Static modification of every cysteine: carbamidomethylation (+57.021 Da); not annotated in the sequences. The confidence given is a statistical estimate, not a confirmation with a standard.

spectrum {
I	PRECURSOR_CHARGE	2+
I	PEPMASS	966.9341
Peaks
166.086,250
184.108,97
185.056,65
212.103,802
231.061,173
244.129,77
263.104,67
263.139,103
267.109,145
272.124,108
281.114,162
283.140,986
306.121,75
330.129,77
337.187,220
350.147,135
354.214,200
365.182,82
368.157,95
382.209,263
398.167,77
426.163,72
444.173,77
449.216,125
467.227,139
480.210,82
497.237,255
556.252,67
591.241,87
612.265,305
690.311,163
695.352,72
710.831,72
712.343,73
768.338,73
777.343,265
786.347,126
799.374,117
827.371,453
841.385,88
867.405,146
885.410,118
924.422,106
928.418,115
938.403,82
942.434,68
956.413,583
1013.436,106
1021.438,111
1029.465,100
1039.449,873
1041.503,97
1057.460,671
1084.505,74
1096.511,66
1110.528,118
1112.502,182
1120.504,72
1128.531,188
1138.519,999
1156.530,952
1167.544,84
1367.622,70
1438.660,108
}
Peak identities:
- 1138.52: b(11)-H2O
- 283.14: internal PNA
- 1156.53: b(11)
- 1039.45: b(10)-H2O
- 212.10: internal PN
- 1057.46: b(10)
- 956.41: b(9)
- 827.37: b(8)
- 612.27: internal PNAVDD
- 777.34: y(7)
- 382.21: internal VPNA
- 497.24: internal PNAVD
- 166.09: y(1)
- 1128.53: a(11)
- 231.06: internal DD
- 690.31: b(7)
- 281.11: y(2)
- 267.11: internal HE
- 467.23: internal VHET
- 350.15: internal HET-H2O
- 799.37: a(8)
- 928.42: a(9)
- 1438.66: b(14)
- 272.12: b(3)
- 1029.47: a(10)
- 184.11: internal PN-CO
- 368.16: internal HET
- 591.24: b(6)
- 938.40: b(9)-H2O
- 244.13: a(3)
- 444.17: b(5)
- 330.13: internal VDD
- 710.83: b(14)-H2O²⁺
- 426.16: b(5)-H2O
- 1367.62: b(13)
- 263.10: y(2)-H2O
Best hit: DGVGDFVHETVPNAVDDF
Estimated confidence: 99%
Alternatives: none
Mass error: -0.0 ppm; Explained intensity: 78%; Cleavages seen: 12 of 17; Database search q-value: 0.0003; Neutral mass: 1931.854 Da; Residues whose order the peaks leave open: D1-V3, G4-D5, P12-N13, V15-D16

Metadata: Sampled organism(s): Caenorhabditis elegans. Sample conditions: strain: syp-4::ha(ie29); gfp::cosa-1(meIs8); genotype: HA-tagged SYP-4, GFP-tagged COSA-1; material: meiotic nuclei from germline; time: young adult (48 hours after L1); medium: peptone-enriched nematode growth medium with E. coli OP50; treatment: bait: anti-HA antibody (SYP-4::HA); extract: anti-HA immunoprecipitation, in-gel digestion. Digested with chymotrypsin.